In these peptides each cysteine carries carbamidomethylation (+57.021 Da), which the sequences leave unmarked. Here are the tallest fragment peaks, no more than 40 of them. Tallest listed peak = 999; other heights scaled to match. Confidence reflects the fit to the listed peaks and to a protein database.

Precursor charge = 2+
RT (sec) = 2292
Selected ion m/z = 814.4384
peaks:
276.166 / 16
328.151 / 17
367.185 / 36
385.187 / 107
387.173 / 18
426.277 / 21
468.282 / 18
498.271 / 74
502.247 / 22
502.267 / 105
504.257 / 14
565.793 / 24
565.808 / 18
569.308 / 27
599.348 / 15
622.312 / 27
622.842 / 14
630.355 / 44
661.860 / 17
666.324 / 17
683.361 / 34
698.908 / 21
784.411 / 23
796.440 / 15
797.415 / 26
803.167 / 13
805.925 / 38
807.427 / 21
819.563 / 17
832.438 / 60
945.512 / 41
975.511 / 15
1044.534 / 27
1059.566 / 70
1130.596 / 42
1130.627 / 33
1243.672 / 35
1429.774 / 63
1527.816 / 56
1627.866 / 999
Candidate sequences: {"TPWIANLAMKPETR": "99%"}
Mods: none
Chemical formula: C73H118N20O20S
Monoisotopic mass: 1626.8552 Da
Intensity explained: 79%
Bonds covered: 9 of 13
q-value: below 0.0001
Residues whose order the peaks leave open: T1-P2, A8-M9, P11-E12, T13-R14
Ion assignments: y2 = 276.166, int(PET) = 328.151, b3 = 385.187, b4 = 498.271, y4 = 502.267, y10(2+) = 565.808, b5 = 569.308, y5 = 630.355, b6-NH3 = 666.324, b6 = 683.361, b7 = 796.440, p-NH3(2+) = 805.925, y7 = 832.438, y8 = 945.512, y9 = 1059.566, y10 = 1130.596, y11 = 1243.672, y12 = 1429.774, p = 1627.866

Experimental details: The sample material stems from Brucella abortus. Sample details: material: cell lysate; extract: Strep-tag affinity pull-down of MpcA (MagStrep XT beads). Enzyme used for proteolysis: trypsin. Instrument used: timsTOF Pro.